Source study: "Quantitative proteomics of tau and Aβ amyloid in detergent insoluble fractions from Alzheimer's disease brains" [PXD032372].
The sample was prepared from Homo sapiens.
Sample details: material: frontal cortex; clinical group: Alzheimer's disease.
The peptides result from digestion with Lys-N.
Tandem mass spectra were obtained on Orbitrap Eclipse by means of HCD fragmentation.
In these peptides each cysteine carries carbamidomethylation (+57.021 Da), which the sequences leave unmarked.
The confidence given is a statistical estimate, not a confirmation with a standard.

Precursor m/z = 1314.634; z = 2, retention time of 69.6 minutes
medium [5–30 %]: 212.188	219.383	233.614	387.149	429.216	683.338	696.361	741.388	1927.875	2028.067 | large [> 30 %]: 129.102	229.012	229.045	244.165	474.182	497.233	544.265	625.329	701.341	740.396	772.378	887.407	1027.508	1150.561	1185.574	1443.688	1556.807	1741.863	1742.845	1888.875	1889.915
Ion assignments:
244.165 → y2 +KP
544.265 → y5 +AND
740.396 → y7 +PV
1027.508 → y10 +SEA
1443.688 → y14
1556.807 → y15 +I
1741.863 → y17 +GQ
887.407 → b9
1185.574 → b12 +GQI
1888.875 → b19
625.329 → y6-H2O
683.338 → b7-H2O
497.233 → internal PVAND
Proposed sequence: [Carbamyl]-ATNGSKVADGQISTEVSEAPVANDKP
Posterior probability: 0.30
Next best: nothing close